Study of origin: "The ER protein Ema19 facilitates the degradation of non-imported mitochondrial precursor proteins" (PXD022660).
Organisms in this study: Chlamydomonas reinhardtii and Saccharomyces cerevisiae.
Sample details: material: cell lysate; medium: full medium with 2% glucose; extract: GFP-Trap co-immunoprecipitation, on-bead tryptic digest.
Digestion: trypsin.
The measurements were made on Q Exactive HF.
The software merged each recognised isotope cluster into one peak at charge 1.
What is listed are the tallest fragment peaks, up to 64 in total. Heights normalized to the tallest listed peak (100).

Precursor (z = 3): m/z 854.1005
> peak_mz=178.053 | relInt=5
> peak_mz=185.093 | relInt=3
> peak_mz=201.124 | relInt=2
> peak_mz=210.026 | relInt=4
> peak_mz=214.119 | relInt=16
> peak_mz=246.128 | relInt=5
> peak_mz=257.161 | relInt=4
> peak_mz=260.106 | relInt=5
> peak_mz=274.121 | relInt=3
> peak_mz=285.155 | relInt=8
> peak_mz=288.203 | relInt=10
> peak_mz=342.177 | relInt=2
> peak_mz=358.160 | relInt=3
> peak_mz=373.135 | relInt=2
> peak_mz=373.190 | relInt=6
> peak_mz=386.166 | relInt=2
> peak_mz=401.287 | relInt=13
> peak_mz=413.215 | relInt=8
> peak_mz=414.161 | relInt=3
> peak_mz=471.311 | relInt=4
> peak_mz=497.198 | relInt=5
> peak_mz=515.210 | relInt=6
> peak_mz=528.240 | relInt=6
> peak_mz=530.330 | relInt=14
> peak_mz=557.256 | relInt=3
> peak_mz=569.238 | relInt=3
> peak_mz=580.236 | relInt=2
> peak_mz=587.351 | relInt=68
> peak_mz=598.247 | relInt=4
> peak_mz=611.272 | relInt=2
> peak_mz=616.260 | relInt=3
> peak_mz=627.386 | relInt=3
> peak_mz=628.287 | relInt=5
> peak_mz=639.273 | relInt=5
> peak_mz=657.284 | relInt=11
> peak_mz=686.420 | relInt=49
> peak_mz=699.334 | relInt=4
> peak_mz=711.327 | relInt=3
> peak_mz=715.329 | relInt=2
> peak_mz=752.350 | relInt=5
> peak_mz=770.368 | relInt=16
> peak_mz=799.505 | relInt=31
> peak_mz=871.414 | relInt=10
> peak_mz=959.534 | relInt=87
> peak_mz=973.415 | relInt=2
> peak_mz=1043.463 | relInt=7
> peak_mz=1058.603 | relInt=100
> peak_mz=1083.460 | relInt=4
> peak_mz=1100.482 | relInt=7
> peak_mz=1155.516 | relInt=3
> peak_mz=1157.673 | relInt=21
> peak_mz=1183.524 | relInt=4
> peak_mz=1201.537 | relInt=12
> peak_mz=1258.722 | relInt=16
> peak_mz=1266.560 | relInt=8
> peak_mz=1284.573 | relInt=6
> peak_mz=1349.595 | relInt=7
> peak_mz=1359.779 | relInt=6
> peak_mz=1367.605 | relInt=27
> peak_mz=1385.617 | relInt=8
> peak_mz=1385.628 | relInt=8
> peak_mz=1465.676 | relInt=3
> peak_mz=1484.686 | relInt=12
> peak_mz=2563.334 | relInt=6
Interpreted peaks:
ion	m/z
int TV	201.124
b3+	214.119
int C(cam)L-CO	246.128
a4+	257.161
int VC(cam)	260.106
int C(cam)L	274.121
b4+	285.155
y2+	288.203
int AAAQ	342.177
int DEI	358.160
int QDE	373.135
int VC(cam)L	373.190
int AAQD	386.166
y3+	401.287
b5+	413.215
b6+	528.240
y4+	530.330
y5+	587.351
b7-H2O+	639.273
b7+	657.284
y6+	686.420
b8-H2O+	752.350
b8+	770.368
y7+	799.505
b9+	871.414
y8+	959.534
b11+	1043.463
y9+	1058.603
b12-NH3+	1083.460
b12+	1100.482
y10+	1157.673
b13-H2O+	1183.524
b13+	1201.537
y11+	1258.722
b14-H2O+	1284.573
y12+	1359.779
b15-H2O+	1385.617
b16-H2O+	1484.686
Shortlist:
1. AAAAQDEITGDGTTTVVC(cam)LVGELLR 99%
Mods: carbamidomethylation on C18
Theoretical neutral mass: 2559.2850 Da
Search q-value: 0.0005
Protein match: T-complex protein 1 subunit zeta (CCT6, P39079)
Position in protein: 79-103
Species: Saccharomyces cerevisiae